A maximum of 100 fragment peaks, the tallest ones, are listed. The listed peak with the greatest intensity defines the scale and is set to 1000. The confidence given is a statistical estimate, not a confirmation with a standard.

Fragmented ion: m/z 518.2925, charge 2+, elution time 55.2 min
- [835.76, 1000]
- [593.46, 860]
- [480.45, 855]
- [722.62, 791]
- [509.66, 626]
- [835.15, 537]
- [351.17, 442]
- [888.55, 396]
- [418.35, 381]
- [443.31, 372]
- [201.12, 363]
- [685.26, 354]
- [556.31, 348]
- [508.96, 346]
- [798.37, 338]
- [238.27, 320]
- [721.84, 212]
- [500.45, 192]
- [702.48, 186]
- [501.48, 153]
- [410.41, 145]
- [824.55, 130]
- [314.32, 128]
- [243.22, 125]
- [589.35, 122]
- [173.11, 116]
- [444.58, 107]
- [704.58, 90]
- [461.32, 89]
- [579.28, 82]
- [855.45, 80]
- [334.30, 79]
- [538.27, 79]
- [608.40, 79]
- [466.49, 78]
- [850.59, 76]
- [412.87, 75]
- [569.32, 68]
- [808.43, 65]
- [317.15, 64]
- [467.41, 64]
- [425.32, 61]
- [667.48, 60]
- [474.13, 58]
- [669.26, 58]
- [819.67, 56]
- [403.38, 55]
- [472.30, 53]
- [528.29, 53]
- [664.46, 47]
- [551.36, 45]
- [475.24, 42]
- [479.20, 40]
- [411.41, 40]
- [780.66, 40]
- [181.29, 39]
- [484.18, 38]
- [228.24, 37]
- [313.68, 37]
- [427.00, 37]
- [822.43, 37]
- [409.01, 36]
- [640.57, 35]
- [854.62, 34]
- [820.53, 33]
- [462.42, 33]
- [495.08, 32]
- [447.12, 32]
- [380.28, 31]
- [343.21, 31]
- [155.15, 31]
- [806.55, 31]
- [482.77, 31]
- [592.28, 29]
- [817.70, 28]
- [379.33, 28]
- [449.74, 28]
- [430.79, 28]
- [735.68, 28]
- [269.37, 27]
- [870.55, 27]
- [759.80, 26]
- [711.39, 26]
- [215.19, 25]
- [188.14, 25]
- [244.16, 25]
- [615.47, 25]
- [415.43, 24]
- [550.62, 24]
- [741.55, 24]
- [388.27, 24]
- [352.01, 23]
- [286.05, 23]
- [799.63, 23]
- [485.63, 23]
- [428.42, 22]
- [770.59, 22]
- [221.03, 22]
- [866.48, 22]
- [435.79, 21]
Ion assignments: a2 at 173.11 | y1 at 181.29 | b2 at 201.12 | y2 at 238.27 | b3 at 314.32 | y3 at 351.17 | y3 isotope at 352.01 | y7²⁺ at 418.35 | b4-H2O at 425.32 | b4 at 443.31 | y4 at 480.45 | prec-H2O²⁺ at 509.66 | b5 at 556.31 | y5 at 593.46 | b6-H2O at 667.48 | b6 at 685.26 | y6-H2O at 704.58 | y6 at 722.62 | b7 at 798.37 | y7 at 835.76 | b8 at 855.45
Suggested sequence: AELELELGR[+6.0201]
Assignment confidence: 0.99
PTMs: a heavy SILAC label on R9
Formula: C38[13C]6H76N12O16
Precursor mass error: +0.1 ppm
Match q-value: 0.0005
Source protein: Plectin (Plec, Q9QXS1)
Protein positions: 2087-2095
Stretches of unproven order: A1-E2

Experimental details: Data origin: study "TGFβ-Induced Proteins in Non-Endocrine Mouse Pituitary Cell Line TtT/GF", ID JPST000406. The sample analysed here came from Mus musculus. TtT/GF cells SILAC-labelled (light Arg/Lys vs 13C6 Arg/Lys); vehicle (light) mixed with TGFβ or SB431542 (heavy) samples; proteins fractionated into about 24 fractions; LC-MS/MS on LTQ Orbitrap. Sample conditions: strain: TtT/GF; material: cultured cells; silac mix: vehicle (light) and SB431542 TGFβ receptor I inhibitor (heavy); fraction: fraction 3. Proteolytic enzyme: trypsin. Acquired on LTQ Orbitrap. Fragment tolerance: 0.5 m/z.